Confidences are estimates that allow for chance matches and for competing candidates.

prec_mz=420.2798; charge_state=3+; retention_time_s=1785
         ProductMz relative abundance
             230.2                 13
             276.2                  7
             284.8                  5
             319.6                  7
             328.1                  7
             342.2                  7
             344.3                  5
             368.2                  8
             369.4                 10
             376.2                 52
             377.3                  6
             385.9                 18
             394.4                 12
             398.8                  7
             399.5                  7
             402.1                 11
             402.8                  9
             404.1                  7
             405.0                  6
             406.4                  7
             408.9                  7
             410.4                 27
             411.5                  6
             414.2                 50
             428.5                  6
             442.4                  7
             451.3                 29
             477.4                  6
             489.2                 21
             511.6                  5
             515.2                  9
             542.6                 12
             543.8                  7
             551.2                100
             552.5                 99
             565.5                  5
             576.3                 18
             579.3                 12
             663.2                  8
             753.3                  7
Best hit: (tmt)-RPLSSLK(tmt) [almost certain, 98%]
Formula: C51[13C]8H105N13[15N]2O14
Monoisotopic mass: 1257.8175 Da
Precursor mass error: +0.1 ppm
Backbone bonds with an ion: 4 of 6
Protein match: Prickle-like protein 2 (Prickle2, Q80Y24)
Taxon: Mus musculus
Observed mass: 1257.818 Da
Assignments:
mz,ion
376.2,y1
489.2,y2
576.3,y3
663.2,y4
342.2,b4++
442.4,b6++
579.3,b3-NH3
385.9,b5++ or b1
414.2,precursor-H2O+++
377.3,y1 13C

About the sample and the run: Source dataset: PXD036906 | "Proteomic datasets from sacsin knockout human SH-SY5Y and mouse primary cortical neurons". The sample is from Mus musculus. Proteolytic enzyme: trypsin. The technique used to fragment the peptides was CID. The fragment scans are low resolution (about ±0.5 m/z).